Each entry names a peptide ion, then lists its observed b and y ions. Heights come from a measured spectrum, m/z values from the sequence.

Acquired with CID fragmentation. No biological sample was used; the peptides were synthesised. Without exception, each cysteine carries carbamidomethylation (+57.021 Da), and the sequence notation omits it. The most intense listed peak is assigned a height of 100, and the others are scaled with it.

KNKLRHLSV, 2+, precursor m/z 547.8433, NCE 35
<peaks>
	205.118 <3> (y2)
	243.145 <5> (b2)
	318.202 <3> (y3)
	320.716 <3> (b5²⁺)
	389.246 <11> (b6²⁺)
	426.774 <5> (y7²⁺)
	445.788 <100> (b7²⁺)
	455.261 <11> (y4)
	484.324 <92> (b4)
	489.304 <89> (b8²⁺)
	611.362 <21> (y5)
	640.425 <11> (b5)
	724.446 <34> (y6)
	777.484 <11> (b6)
	852.541 <34> (y7)
	966.584 <24> (y8)
</peaks>

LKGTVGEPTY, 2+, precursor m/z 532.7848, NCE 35
<peaks>
	182.081 <15> (y1)
	242.186 <7> (b2)
	283.129 <8> (y2)
	380.182 <100> (y3)
	391.724 <1> (b8²⁺)
	400.255 <6> (b4)
	442.248 <17> (b9²⁺)
	476.243 <1> (y9²⁺)
	499.324 <42> (b5)
	509.224 <8> (y4)
	556.345 <6> (b6)
	566.246 <16> (y5)
	665.314 <10> (y6)
	685.388 <87> (b7)
	782.441 <4> (b8)
	823.383 <16> (y8)
	883.488 <38> (b9)
	951.478 <1> (y9)
</peaks>

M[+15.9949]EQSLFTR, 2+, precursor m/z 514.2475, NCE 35
<peaks>
	175.119 <5> (y1)
	268.663 <2> (y4²⁺)
	276.167 <32> (y2)
	277.085 <30> (b2)
	312.179 <4> (y5²⁺)
	405.144 <30> (b3)
	423.235 <100> (y3)
	440.730 <19> (y7²⁺)
	492.176 <37> (b4)
	536.319 <18> (y4)
	605.260 <9> (b5)
	623.351 <59> (y5)
	751.410 <62> (y6)
	752.328 <24> (b6)
	853.376 <4> (b7)
	880.452 <7> (y7)
</peaks>

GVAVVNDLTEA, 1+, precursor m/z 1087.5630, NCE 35
<peaks>
	426.271 <5> (b5)
	540.314 <2> (b6)
	655.341 <12> (b7)
	662.299 <10> (y6)
	761.368 <11> (y7)
	768.425 <40> (b8)
	860.436 <8> (y8)
	869.473 <37> (b9)
	931.473 <10> (y9)
	998.515 <100> (b10)
	1030.542 <2> (y10)
</peaks>

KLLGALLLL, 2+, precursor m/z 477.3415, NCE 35
<peaks>
	242.186 <5> (b2)
	245.186 <42> (y2)
	355.270 <28> (b3)
	358.270 <8> (y3)
	412.292 <74> (b4)
	471.354 <3> (y4)
	483.329 <16> (b5)
	596.413 <18> (b6)
	599.413 <8> (y6)
	709.497 <83> (b7)
	712.497 <7> (y7)
	822.581 <100> (b8)
</peaks>

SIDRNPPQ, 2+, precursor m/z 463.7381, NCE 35
<peaks>
	147.076 <2> (y1)
	201.123 <19> (b2)
	244.129 <29> (y2)
	316.150 <4> (b3)
	341.182 <100> (y3)
	342.177 <15> (b6²⁺)
	363.680 <5> (y6²⁺)
	390.704 <35> (b7²⁺)
	420.222 <4> (y7²⁺)
	455.225 <83> (y4)
	472.251 <14> (b4)
	586.294 <99> (b5)
	611.326 <8> (y5)
	683.347 <26> (b6)
	726.353 <74> (y6)
</peaks>

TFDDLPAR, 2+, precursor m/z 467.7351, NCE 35
<peaks>
	249.123 <32> (b2)
	343.209 <27> (y3)
	364.150 <11> (b3)
	417.211 <5> (y7²⁺)
	456.293 <12> (y4)
	479.177 <4> (b4)
	571.320 <14> (y5)
	592.261 <9> (b5)
	686.347 <100> (y6)
</peaks>